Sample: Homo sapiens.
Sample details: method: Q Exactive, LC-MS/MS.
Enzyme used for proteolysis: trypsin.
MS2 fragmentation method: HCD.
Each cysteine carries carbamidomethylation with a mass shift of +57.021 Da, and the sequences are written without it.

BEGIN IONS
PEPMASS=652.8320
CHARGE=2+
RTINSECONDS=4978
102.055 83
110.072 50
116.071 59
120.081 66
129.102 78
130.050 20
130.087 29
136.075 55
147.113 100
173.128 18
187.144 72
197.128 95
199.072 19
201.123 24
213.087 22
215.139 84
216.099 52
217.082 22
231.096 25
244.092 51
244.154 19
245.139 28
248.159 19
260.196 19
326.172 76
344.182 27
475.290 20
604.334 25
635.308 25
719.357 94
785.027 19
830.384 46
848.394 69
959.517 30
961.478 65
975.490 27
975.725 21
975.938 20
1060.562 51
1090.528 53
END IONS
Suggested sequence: LTELEN(+0.98)ELNTK
Est. probability: 0.98
Chemical formula: C55H93N13O23; Calculated mass: 1303.6507 Da; Matched intensity: 64%; Observed mass: 1303.649 Da
Ion assignments:
147.113: y1
197.128: b2-H2O
719.357: y6
215.139: b2
102.055: E immonium
129.102: y1-H2O
326.172: b3-H2O
187.144: a2
848.394: y7
961.478: y8
1090.528: y9
216.099: NT internal
830.384: b7
130.087: y1-NH3
344.182: b3
604.334: y5
231.096: TE internal
213.087: TE-H2O internal
475.290: y4
248.159: y2